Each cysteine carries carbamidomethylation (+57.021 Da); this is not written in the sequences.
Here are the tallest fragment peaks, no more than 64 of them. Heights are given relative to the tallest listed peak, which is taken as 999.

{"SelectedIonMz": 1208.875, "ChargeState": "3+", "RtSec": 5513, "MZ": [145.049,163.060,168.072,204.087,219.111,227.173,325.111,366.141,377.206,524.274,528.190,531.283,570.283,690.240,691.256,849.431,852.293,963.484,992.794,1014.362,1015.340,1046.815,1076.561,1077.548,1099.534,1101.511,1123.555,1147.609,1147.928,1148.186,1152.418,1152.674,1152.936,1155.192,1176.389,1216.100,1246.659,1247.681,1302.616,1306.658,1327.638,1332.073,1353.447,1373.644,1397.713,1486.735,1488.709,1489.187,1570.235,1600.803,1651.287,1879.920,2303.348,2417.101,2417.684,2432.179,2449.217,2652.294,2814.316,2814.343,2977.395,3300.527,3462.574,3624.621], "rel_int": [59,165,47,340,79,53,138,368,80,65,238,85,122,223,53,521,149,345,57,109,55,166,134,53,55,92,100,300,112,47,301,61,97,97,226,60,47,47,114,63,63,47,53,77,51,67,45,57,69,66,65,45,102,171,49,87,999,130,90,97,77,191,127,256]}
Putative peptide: DGANLVN[Glycan:HexNAc2Hex6]TTNVALNPDLFETK
Estimated confidence: probable
Could also be: none close
Modifications: an N-glycan of composition HexNAc2Hex6 on N7; Calculated monoisotopic mass: 3623.5983 Da; Matched intensity: 52%; Bond coverage: 8 of 20; Precursor neutral mass: 3623.603 Da; Order not shown by the fragments: D1-V6, N7-N10, P15-L17, E19-K21
Fragment annotation: 204.087 is ox HexNAc, 366.141 is ox HexHexNAc, 377.206 is y3, 524.274 is y4, 528.190 is ox Hex2HexNAc, 570.283 is b6, 849.431 is y7, 963.484 is y8, 992.794 is Y4^3, 1046.815 is Y5^3, 1076.561 is y9, 1099.534 is b11, 1123.555 is Y0^2, 1147.609 is y10, 1246.659 is y11, 1397.713 is b14, 1488.709 is Y4^2, 2449.217 is Y1, 2652.294 is Y2, 2814.343 is Y3, 3624.621 is precursor

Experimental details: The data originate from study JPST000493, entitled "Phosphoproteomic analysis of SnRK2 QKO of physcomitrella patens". Protease for the digest: trypsin. What were the spectra measured on? TripleTOF 5600.